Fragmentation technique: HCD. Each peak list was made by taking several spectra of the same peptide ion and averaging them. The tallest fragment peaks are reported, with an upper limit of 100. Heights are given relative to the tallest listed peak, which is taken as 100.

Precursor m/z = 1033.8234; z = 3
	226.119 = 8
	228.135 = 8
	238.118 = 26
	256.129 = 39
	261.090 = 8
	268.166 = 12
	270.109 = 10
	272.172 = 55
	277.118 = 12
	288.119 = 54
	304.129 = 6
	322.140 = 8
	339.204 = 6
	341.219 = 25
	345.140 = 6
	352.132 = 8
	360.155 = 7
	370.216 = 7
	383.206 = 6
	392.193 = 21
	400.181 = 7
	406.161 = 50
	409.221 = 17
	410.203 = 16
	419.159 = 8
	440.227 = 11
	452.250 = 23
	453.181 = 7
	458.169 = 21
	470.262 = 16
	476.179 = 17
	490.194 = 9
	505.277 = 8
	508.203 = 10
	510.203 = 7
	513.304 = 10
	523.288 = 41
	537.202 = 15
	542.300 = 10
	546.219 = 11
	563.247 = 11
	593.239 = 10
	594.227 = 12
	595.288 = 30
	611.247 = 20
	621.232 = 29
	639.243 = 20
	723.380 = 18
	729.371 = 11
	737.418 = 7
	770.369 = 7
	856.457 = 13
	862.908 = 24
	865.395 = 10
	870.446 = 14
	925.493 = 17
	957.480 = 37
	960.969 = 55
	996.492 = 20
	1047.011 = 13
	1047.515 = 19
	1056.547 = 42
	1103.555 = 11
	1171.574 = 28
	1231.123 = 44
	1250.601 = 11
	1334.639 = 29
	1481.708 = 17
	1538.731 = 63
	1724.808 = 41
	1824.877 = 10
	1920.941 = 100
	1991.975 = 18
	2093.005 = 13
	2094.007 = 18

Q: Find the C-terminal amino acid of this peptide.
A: It is arginine (R).

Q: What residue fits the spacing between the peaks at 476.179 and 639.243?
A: The difference is 163.064, which corresponds to tyrosine (Y), residue mass 163.063.

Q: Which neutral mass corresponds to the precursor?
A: With 1.00728 as the proton mass, (m/z − 1.00728) × 3 = 3098.448 Da.

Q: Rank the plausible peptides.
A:
#1 TGEMGYPSALTAPVWGFYDVSFKGESFR [0.99]

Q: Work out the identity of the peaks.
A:
238.118	internal-PSA-H2O
256.129	internal-PSA
261.090	internal-EM
268.166	internal-APV
270.109	b3-H2O
288.119	b3
352.132	internal-MGY
383.206	internal-PVW
392.193	y3-NH3
409.221	y3
419.159	b4
440.227	internal-PVWG
458.169	b5-H2O
470.262	internal-PSALT
476.179	b5
595.288	y5
611.247	a6
621.232	b6-H2O
639.243	b6
723.380	y6
862.908	y14^2
870.446	y7
957.480	y8
960.969	y16^2
996.492	y17^2
1047.011	y18^2
1047.515	y18^2 isotope
1056.547	y9
1103.555	y19^2
1171.574	y10
1231.123	y22^2
1334.639	y11
1481.708	y12
1538.731	y13
1724.808	y14
1920.941	y16
1991.975	y17
2093.005	y18
2094.007	y18 isotope

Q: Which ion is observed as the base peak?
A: m/z 1920.941 = y16; the last 16 residues (PVWGFYDVSFKGESFR), charge 1+.

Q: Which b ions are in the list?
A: b3, b4, b5 and b6.

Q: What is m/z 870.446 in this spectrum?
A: m/z: 870.446 | Ion: y7 | Description: the last 7 residues (FKGESFR), charge 1+